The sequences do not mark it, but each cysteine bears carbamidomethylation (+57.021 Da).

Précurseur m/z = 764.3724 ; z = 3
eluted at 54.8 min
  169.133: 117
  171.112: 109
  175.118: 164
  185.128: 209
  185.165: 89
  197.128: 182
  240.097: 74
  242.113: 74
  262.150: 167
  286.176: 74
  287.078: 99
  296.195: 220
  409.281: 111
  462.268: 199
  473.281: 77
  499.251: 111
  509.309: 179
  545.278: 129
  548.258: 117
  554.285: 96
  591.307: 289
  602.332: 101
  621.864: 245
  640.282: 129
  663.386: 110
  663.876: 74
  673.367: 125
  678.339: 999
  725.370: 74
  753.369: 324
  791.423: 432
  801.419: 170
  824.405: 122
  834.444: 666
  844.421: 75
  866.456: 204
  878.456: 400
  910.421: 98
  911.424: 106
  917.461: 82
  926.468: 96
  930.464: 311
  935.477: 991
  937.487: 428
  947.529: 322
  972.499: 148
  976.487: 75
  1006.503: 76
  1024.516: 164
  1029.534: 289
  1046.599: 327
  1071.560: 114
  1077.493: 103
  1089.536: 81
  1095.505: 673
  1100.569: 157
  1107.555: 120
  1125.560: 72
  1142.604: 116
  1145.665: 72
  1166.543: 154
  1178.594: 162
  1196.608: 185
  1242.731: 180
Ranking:
- LAGCTHILASTACGSLSESISR (prob. 99%)
Monoisotopic mass: 2290.1046 Da
Intensity explained: 55%
Protein: S-methyl-5'-thioadenosine phosphorylase (100114672, A0A7M7IPE6)
Position in protein: 84-105
Protein's organism: Nasonia vitripennis
Fragment ions: 678.339 -> y6, 935.477 -> y9, 1095.505 -> y10, 791.423 -> y7, 937.487 -> b9, 878.456 -> y8, 753.369 -> b7, 591.307 -> y5, 185.128 -> b2, 866.456 -> b8, 462.268 -> y4, 1196.608 -> b12, 262.150 -> y2, 175.118 -> y1, 1024.516 -> b10, 1178.594 -> b12-H2O, 1166.543 -> y11, 640.282 -> b6, 1107.555 -> b11-H2O, 548.258 -> y10²⁺, 1077.493 -> y10-H2O, 554.285 -> b11-H2O²⁺, 917.461 -> y9-H2O, 1006.503 -> b10-H2O, 725.370 -> a7, 1125.560 -> b11
Apparently also in the isolation window: LATPVVLPNNPPPAK (2+), giving 286.176 -> b3, 509.309 -> y5, 834.444 -> y8, 947.529 -> y9, 1046.599 -> y10, 1145.665 -> y11

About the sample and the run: The biological material was derived from Nasonia vitripennis. Proteolytic enzyme: trypsin. Spectrometer: Q Exactive HF.